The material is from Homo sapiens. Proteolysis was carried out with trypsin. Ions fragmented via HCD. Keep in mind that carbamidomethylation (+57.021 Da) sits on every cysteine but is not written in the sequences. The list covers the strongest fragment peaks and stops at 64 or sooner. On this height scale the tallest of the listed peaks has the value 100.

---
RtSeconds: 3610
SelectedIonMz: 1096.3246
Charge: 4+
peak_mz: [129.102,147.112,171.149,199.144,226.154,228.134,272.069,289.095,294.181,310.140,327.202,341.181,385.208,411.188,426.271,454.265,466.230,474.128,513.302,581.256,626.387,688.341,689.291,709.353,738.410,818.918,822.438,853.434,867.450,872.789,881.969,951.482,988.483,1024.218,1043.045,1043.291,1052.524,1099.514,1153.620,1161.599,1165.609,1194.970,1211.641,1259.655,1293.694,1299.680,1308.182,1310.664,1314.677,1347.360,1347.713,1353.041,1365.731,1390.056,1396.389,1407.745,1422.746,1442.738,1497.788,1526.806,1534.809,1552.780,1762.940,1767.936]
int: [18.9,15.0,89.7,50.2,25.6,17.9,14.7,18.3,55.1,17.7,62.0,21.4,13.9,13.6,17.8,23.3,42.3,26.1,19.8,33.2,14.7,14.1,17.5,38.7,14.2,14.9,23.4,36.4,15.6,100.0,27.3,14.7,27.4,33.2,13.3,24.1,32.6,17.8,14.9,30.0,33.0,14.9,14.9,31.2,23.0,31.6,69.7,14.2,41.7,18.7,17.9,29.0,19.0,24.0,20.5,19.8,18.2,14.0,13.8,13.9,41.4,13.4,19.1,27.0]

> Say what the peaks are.
y1 at 147.112; y2 at 294.181; y4 at 466.230; y5 at 581.256; y6 at 709.353; y7 at 822.438; y8 at 951.482; y9 at 1052.524; y10 at 1165.609; y11 at 1293.694; y12 at 1407.745; y15 at 1762.940; y15 2+ at 881.969; y20 2+ at 1153.620; y22 2+ at 1259.655; y23 2+ at 1308.182; y27 2+ at 1534.809; b2 at 199.144; b3 at 327.202; b6 at 689.291; b12 at 1314.677; b16 at 1767.936; y1-H2O at 129.102; b15-H2O 2+ at 818.918; b26-NH3 2+ at 1422.746; a2 at 171.149; internal PK at 226.154; internal VQ at 228.134; internal QC at 289.095; internal PPD at 310.140; internal PKD at 341.181; internal PPDT at 411.188; internal PKDL at 454.265

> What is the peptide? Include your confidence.
  VVQCSDLGLDKVPKDLPPDTTLLDLQNNKITEIKDGDFK (near certain)

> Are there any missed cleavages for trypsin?
The peptide has 4, after K11, K14, K29 and K34.

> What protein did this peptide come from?
Decorin (DCN, P07585), residues 64 to 102.

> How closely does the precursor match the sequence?
Since the calculated m/z is 1096.3254, the error works out to -0.8 ppm.